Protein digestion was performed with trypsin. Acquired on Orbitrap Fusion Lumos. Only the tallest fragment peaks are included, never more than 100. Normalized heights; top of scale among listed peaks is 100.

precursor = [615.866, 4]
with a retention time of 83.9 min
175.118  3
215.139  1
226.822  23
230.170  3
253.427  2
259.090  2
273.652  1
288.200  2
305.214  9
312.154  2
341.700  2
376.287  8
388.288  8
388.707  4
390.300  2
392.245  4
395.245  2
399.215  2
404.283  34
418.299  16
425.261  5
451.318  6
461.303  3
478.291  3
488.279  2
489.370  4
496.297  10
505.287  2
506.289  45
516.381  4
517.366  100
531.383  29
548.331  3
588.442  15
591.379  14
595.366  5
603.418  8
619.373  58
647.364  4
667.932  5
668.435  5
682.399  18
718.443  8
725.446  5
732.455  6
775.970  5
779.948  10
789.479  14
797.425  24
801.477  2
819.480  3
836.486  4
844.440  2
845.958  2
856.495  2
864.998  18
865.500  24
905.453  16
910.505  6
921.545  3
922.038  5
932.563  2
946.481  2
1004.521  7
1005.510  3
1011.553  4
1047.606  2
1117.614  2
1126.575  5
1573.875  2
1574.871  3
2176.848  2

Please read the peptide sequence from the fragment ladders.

The precursor ion at m/z 615.866 carries charge 4+, so its neutral mass is 2459.435 Da.

In the y series, reading runs from the C-terminus and begins at water plus a proton (19.018):
y1 175.118: +156.100 = R
y2 288.200: +113.082 = L/I
y3 425.261: +137.061 = H
y4 496.297: +71.036 = A
y5 595.366: +99.069 = V
y6 682.399: +87.033 = S
y7 797.425: +115.026 = D
y8 910.505: +113.080 = L/I
y9 1011.553: +101.048 = T
y10 1126.575: +115.022 = D
Beyond the last y ion, up to the whole peptide (MH+): 1333.87 = an unread stretch

The b series is read from the N-terminus and starts from a proton (1.007):
b1 392.245: +391.238 = S with the terminal +304.21
b2 506.289: +114.044 = N
b3 619.373: +113.084 = L/I
b4 732.455: +113.082 = L/I
b5 789.479: +57.024 = G

Given the precursor mass, the b ion at 789.479 and the y ion at 1126.575 break bonds that are 545.40 apart: possibly K(+304.21) + L/I

Together the steps give [TMTpro]-SNLLG(545.40 Da)DTLDSVAHLR, with each open stretch written as its mass. Leu and Ile weigh the same, so both are written L.

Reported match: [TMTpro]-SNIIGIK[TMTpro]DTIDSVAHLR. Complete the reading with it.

IK[TMTpro] weighs 545.386, for the gap of 545.40.
Peptide mass: 2459.436 Da (calculated).

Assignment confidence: very strong
Peaks accounted for:
m/z 175.12: y1+
m/z 215.14: int TI
m/z 288.20: y2+
m/z 305.21: whole tag
m/z 341.70: y6++
m/z 392.25: b1+
m/z 399.22: y7++
m/z 425.26: y3+
m/z 478.29: a2+
m/z 488.28: b2-H2O+
m/z 496.30: y4+
m/z 506.29: b2+
m/z 548.33: int K[TMTpro]D
m/z 591.38: a3+
m/z 595.37: y5+
m/z 619.37: b3+
m/z 667.93: b7++
m/z 668.44: b7++ iso1
m/z 682.40: y6+
m/z 718.44: int GIK[TMTpro]D
m/z 725.45: b8++
m/z 732.46: b4+
m/z 775.97: b9++
m/z 779.95: y11++
m/z 789.48: b5+
m/z 797.43: y7+
m/z 836.49: y12++
m/z 856.50: y13-NH3++
m/z 865.00: y13++
m/z 865.50: y13++ iso1
m/z 910.51: y8+
m/z 921.55: y14++
m/z 1011.55: y9+
m/z 1126.58: y10+